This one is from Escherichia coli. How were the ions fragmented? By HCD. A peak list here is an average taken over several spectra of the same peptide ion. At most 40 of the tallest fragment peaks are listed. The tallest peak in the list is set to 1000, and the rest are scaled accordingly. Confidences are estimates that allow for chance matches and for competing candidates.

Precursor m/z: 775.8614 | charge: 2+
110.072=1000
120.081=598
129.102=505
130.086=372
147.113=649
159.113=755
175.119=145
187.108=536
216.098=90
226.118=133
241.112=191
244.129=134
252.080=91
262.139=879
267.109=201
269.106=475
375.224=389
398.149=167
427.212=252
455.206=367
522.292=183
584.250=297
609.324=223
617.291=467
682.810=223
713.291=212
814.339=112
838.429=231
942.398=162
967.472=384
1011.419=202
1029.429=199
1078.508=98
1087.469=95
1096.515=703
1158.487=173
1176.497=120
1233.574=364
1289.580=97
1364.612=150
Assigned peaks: 147.113 y1 +K | 262.139 y2 +D | 375.224 y3 +L | 522.292 y4 +F | 609.324 y5 +S | 838.429 y7 +TQ | 967.472 y8 +E | 1096.515 y9 +E | 1233.574 y10 +H | 617.291 y10²⁺ | 1364.612 y11 +M | 682.810 y11²⁺ | 187.108 b2 +SV | 455.206 b4 +MH | 584.250 b5 +E | 713.291 b6 +E | 814.339 b7 +T | 942.398 b8 +Q | 1029.429 b9 +S | 1176.497 b10 +F | 1289.580 b11 +L | 129.102 y1-H2O | 130.086 y1-NH3 | 244.129 y2-H2O | 1078.508 y9-H2O | 1011.419 b9-H2O | 1158.487 b10-H2O | 159.113 a2 | 427.212 a4 | 216.098 internal-QS | 241.112 internal-MH-CO | 267.109 internal-HE | 269.106 internal-MH | 398.149 internal-MHE | 110.072 imm(H) | 120.081 imm(F)
Proposed sequence: SVMHEETQSFLDK
Estimated confidence: 99%
Modified residues: none | Elemental formula: C66H103N17O24S